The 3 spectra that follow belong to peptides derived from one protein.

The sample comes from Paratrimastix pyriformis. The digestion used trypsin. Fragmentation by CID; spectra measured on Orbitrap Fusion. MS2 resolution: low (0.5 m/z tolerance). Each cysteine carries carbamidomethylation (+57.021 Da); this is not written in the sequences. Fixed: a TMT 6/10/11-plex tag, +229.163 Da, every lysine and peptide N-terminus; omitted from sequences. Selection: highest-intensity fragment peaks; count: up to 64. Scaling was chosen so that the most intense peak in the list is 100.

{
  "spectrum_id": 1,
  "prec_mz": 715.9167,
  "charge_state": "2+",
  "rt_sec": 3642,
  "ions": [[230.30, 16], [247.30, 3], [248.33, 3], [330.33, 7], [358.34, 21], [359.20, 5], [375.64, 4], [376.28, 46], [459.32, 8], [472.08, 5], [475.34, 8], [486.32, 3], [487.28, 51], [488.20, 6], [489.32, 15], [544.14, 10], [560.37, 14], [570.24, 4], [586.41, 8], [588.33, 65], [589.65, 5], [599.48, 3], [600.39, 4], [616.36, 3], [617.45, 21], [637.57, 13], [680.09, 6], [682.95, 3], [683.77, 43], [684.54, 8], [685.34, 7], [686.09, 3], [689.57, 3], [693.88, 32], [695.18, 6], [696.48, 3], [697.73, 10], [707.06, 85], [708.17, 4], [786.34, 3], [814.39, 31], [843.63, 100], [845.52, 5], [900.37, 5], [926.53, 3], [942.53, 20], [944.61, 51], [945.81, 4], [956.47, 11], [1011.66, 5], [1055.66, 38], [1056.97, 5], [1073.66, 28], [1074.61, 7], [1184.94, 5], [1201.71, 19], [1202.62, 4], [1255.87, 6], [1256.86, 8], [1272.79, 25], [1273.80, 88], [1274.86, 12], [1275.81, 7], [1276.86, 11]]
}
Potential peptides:
1. QETPEQIK: 99%
Identified fragments: {"330.33": "a1", "358.34": "b1 or y1-H2O", "376.28": "y1", "459.32": "a2", "487.28": "b2", "488.20": "b2 13C", "489.32": "y2", "560.37": "a3", "588.33": "b3", "599.48": "y3-H2O", "600.39": "y3-NH3", "617.45": "y3", "707.06": "prec-H2O^2+", "814.39": "b5", "843.63": "y5", "926.53": "y6-H2O", "942.53": "b6", "944.61": "y6", "945.81": "y6 13C", "1055.66": "b7", "1073.66": "y7", "1074.61": "y7 13C"}

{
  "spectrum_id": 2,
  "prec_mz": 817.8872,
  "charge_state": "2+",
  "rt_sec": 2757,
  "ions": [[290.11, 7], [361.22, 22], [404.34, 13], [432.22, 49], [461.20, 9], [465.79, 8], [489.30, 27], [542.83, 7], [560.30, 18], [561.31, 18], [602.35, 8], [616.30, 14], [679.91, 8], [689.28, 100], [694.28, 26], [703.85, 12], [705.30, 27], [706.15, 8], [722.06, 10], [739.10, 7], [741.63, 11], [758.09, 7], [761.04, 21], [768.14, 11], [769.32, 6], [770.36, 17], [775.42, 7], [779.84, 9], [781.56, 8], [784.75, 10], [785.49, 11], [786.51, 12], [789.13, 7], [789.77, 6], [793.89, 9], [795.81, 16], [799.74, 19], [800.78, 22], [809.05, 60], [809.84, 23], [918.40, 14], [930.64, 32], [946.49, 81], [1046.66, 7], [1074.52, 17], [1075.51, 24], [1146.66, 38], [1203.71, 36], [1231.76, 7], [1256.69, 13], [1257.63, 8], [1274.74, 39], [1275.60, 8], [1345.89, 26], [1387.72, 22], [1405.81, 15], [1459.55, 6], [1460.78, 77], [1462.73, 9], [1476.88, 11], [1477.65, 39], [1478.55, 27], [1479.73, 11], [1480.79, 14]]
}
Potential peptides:
1. MQAEQEQEAADR: 99%
Identified fragments: {"290.11": "y2", "361.22": "y3 or b1", "432.22": "y4", "461.20": "a2", "489.30": "b2", "560.30": "b3", "561.31": "y5", "689.28": "y6", "809.05": "prec-H2O^2+", "946.49": "y8", "1046.66": "a7", "1074.52": "b7", "1075.51": "y9", "1146.66": "y10", "1203.71": "b8", "1256.69": "b9-H2O or y11-H2O", "1274.74": "y11", "1275.60": "y11 13C", "1460.78": "b11"}

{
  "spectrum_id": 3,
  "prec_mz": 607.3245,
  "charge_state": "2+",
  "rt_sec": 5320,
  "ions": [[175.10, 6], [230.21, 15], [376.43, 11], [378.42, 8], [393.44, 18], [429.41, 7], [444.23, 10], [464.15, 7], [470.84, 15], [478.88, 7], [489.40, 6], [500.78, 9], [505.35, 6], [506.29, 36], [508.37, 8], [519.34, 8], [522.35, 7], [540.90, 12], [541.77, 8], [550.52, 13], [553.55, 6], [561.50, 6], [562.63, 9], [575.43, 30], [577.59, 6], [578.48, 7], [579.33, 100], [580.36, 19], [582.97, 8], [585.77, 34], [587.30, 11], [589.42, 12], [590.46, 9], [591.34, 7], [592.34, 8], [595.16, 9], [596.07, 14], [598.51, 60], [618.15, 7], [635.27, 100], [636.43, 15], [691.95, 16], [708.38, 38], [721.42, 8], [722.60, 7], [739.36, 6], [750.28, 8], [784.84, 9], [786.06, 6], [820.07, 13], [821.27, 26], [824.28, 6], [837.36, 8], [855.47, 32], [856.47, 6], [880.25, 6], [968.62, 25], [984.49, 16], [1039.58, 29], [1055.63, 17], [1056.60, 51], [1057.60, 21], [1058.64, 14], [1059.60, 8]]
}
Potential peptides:
1. YADEFLAR: 99%
Identified fragments: {"175.10": "y1", "393.44": "b1", "464.15": "b2", "489.40": "y4-NH3", "506.29": "y4", "561.50": "b3-H2O", "579.33": "b3", "580.36": "b3 13C", "598.51": "prec-H2O^2+", "635.27": "y5", "636.43": "y5 13C", "708.38": "b4", "750.28": "y6", "821.27": "y7", "837.36": "b5-H2O", "855.47": "b5", "856.47": "b5 13C", "968.62": "b6", "1039.58": "b7"}

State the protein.
Cilia- and flagella-associated protein 53 (PAPYR_8859, A0ABQ8UC68).

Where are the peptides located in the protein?
YADEFLAR (77-84), QETPEQIK (85-92), MQAEQEQEAADR (394-405).

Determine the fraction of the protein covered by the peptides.
Sequence coverage is 5% (28 of 592 residues).